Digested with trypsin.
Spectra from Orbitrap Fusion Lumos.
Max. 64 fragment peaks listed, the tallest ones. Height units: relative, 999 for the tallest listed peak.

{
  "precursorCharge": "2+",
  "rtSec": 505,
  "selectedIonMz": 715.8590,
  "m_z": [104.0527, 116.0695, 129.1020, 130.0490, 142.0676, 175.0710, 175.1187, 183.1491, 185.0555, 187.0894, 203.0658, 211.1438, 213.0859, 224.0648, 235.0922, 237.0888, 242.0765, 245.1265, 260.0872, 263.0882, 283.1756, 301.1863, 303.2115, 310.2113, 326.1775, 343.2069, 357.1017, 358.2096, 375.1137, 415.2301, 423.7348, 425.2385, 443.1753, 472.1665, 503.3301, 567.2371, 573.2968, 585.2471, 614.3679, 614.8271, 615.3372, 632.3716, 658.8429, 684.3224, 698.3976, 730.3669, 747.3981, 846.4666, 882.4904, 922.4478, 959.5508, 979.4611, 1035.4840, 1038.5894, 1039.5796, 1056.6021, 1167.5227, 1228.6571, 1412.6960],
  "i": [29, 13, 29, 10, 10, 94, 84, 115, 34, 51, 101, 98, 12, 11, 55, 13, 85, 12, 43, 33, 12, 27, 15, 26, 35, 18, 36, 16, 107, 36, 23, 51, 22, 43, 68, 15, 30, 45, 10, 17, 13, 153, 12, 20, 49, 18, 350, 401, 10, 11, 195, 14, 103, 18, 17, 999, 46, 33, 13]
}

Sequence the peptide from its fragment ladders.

Precursor neutral mass is 1429.703 Da (m/z 715.8590, charge state 2+).

Here is the y series, read from the C-terminus and starting from water plus a proton (19.018):
y1 175.1187: +156.1009 = R
y2 303.2115: +128.0928 = K
y4 503.3301: +200.1186 = a gap, perhaps L/I + S, or T + V
y5 632.3716: +129.0415 = E
y6 747.3981: +115.0265 = D
y7 846.4666: +99.0685 = V
y8 959.5508: +113.0842 = L/I
y9 1056.6021: +97.0513 = P
y11 1228.6571: +172.0550 = a gap, perhaps D + G
Last y ion to whole peptide (MH+): 202.05 = a gap, perhaps D + S

The b ladder begins at 1.007 (a proton) and is read from the N-terminus:
b2 203.0658: +202.0585 = a gap, perhaps A + M, or D + S
b3 260.0872: +57.0214 = G
b4 375.1137: +115.0265 = D
b5 472.1665: +97.0528 = P
b6 585.2471: +113.0806 = L/I
b7 684.3224: +99.0753 = V

Sequence with mass gaps: (202.0585 Da)GDPLVDE(200.1186 Da)KR. I and L are not distinguished.

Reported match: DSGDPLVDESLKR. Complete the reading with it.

- DS: calculated 202.059, observed 202.0585
- SL: calculated 200.116, observed 200.1186
Total: 1429.705 Da calculated, 1429.703 Da from the precursor.

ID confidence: very high, 99%
Fragment annotation: 175.1187 (y1), 303.2115 (y2), 503.3301 (y4), 632.3716 (y5), 747.3981 (y6), 846.4666 (y7), 423.7348 (y7(2+)), 959.5508 (y8), 1056.6021 (y9), 1228.6571 (y11), 614.8271 (y11(2+)), 203.0658 (b2), 260.0872 (b3), 375.1137 (b4), 472.1665 (b5), 585.2471 (b6), 684.3224 (b7), 730.3669 (y6-17), 1038.5894 (y9-18), 1039.5796 (y9-17), 185.0555 (b2-18), 242.0765 (b3-18), 357.1017 (b4-18), 567.2371 (b6-18), 175.0710 (a2), 183.1491 (internal-PL-28), 211.1438 (internal-PL), 213.0859 (internal-DP), 310.2113 (internal-PLV), 425.2385 (internal-DPLV)